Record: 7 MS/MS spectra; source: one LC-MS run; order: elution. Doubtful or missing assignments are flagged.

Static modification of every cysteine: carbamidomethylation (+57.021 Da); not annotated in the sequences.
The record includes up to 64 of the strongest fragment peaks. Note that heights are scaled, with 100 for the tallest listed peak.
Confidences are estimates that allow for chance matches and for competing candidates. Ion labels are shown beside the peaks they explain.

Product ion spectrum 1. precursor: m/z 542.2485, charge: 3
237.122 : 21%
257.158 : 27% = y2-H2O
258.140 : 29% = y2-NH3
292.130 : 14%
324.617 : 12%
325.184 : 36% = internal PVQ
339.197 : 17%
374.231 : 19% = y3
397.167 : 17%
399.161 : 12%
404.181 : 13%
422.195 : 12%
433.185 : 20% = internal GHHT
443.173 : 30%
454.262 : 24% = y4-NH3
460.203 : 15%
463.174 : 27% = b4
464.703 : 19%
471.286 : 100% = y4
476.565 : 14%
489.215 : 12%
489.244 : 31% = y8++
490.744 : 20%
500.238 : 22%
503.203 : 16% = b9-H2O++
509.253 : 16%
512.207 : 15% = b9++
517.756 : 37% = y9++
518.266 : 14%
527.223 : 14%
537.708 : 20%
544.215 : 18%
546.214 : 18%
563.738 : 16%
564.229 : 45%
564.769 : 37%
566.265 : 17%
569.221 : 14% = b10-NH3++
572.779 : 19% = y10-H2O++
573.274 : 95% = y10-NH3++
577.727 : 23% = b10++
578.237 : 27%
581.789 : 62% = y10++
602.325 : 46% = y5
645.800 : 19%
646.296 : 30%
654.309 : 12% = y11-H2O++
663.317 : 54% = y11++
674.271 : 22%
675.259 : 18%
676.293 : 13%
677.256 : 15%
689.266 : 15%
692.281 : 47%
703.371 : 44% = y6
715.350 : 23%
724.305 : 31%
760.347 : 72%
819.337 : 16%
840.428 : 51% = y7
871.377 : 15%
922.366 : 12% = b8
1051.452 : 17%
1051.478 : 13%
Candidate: [-18.0106]-ESTYQGHHTMPVQK - low

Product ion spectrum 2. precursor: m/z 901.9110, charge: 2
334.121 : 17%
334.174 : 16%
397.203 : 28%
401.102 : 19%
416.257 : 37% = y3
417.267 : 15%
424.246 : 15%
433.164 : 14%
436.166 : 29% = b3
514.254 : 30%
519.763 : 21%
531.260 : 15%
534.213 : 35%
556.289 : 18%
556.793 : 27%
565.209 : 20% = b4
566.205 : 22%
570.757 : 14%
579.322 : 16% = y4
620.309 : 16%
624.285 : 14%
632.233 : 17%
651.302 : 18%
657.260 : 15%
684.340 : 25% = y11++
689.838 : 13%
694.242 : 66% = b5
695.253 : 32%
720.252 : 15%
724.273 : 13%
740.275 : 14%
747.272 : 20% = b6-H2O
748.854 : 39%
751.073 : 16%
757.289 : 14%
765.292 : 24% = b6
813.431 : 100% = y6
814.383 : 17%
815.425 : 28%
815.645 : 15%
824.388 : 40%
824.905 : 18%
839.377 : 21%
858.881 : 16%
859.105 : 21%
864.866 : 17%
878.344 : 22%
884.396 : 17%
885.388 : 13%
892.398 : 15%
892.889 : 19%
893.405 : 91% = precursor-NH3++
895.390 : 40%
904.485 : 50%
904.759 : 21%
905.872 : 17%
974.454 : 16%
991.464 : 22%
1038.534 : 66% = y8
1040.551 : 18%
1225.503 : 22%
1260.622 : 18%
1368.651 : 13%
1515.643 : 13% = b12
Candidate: CFQEEAPQPHYQLR - very high
Elemental formula: C79H115N23O24S

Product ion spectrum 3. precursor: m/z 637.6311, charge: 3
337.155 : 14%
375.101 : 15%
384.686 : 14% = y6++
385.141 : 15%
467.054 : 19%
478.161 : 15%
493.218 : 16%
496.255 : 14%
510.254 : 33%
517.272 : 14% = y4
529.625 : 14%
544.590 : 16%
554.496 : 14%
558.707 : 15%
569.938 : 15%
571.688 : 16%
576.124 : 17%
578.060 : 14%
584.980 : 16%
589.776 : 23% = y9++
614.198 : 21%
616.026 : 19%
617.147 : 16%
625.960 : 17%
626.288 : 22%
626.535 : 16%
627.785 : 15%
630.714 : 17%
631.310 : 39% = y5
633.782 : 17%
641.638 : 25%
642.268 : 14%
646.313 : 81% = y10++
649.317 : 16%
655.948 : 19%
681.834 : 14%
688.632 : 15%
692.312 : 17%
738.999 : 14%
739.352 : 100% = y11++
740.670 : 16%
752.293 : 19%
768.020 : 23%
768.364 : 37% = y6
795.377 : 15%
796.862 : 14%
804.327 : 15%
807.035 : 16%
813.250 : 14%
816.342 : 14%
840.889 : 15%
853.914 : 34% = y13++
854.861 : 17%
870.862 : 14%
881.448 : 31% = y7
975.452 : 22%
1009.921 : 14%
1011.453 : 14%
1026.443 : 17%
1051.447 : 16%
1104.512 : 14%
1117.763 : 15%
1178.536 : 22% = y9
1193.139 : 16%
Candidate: GFTQWLCHLHNEVNR - very high
Elemental formula: C84H123N27O23S

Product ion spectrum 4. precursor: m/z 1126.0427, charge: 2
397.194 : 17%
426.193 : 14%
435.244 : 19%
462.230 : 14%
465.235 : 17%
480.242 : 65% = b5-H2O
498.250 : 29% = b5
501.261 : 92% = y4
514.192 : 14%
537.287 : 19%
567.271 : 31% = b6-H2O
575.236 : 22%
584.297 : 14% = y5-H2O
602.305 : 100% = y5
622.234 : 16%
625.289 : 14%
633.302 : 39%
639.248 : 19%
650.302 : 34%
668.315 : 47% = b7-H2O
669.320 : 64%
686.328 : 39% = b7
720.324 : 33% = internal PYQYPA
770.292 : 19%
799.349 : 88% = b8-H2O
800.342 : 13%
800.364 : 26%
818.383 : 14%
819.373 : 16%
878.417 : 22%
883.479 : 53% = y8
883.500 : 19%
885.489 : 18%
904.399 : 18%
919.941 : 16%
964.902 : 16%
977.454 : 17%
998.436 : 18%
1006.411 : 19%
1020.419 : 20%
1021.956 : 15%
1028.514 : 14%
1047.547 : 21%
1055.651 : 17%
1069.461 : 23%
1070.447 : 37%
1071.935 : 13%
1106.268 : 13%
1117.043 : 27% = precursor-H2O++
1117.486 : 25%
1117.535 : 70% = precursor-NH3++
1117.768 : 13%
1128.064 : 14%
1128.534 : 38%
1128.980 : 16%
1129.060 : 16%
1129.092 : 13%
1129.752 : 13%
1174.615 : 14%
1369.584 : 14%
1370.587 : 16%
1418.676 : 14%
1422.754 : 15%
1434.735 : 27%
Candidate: [-18.0106]-ELATTSTMPYQYPALTPEQK - low

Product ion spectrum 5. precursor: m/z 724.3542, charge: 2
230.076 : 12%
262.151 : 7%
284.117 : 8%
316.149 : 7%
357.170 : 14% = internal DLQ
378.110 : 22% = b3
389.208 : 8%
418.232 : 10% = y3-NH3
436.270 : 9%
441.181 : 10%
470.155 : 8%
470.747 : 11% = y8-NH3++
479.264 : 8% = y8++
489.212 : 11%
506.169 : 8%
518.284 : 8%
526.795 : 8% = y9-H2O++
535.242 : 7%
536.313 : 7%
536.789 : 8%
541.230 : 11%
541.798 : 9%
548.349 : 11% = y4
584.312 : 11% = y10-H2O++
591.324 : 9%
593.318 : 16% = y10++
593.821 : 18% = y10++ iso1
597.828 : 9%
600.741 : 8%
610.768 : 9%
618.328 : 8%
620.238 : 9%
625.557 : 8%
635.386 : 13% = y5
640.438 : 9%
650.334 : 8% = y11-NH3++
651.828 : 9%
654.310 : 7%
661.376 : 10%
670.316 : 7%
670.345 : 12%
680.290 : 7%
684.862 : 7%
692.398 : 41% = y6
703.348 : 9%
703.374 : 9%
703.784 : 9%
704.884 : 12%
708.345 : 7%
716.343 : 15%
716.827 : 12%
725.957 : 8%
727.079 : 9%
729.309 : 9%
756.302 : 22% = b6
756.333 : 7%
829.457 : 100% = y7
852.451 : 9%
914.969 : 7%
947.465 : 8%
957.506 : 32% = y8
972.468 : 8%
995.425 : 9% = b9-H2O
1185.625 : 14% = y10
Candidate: MMDLQHGSLFLR - very high
Elemental formula: C63H102N18O17S2

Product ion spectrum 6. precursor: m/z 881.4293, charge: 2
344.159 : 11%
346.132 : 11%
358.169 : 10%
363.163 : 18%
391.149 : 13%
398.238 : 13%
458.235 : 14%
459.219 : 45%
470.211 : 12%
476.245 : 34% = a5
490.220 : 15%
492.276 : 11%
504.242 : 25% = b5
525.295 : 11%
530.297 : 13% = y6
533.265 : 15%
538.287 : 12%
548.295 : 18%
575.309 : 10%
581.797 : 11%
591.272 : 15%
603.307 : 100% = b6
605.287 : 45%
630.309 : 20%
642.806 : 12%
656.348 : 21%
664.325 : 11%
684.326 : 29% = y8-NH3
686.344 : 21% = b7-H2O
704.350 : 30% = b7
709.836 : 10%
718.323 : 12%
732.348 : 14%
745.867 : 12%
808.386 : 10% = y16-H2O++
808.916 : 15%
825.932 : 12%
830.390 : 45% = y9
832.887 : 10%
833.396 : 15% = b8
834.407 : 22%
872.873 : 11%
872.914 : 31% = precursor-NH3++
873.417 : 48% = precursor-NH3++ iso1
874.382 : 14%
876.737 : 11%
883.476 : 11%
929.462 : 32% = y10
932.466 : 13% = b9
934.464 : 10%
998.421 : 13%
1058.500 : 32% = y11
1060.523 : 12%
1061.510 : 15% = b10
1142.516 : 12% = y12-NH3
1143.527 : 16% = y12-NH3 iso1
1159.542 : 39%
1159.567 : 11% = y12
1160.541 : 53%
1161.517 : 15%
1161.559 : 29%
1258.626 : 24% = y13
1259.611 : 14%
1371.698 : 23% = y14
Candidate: GADFLVTEVENGGS[-18.0106]LGSK - very low; or GADFLVTEVENGGSLGS[-18.0106]K - very low
Localization is not certain.

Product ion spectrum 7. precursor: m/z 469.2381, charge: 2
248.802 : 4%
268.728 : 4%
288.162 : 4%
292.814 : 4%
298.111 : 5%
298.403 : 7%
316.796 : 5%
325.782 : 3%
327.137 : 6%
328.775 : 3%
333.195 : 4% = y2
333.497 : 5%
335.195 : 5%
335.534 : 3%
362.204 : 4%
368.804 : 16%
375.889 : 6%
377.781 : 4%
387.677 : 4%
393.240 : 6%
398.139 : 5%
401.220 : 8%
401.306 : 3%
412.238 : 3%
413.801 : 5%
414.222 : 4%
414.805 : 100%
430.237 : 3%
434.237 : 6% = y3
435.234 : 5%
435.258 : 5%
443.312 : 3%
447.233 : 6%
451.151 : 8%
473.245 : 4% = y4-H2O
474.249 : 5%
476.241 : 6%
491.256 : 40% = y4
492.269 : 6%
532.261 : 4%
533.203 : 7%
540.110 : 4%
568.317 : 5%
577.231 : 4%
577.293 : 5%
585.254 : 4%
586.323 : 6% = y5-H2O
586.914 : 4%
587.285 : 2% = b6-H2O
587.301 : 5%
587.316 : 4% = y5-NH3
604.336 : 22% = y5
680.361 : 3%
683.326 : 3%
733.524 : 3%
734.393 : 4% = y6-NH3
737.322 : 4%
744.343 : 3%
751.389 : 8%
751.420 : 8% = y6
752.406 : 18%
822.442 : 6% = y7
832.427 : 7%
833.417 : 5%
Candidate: DAFLGTWK - very high
Elemental formula: C45H64N10O12

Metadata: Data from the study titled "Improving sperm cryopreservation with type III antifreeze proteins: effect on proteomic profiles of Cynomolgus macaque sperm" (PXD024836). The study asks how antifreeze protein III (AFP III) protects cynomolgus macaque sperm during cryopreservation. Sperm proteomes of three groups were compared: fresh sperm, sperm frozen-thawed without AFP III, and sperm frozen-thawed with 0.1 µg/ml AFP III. Experimental condition: organism: Macaca fascicularis; material: sperm. Proteolysis was carried out with trypsin. MS instrument: timsTOF Pro.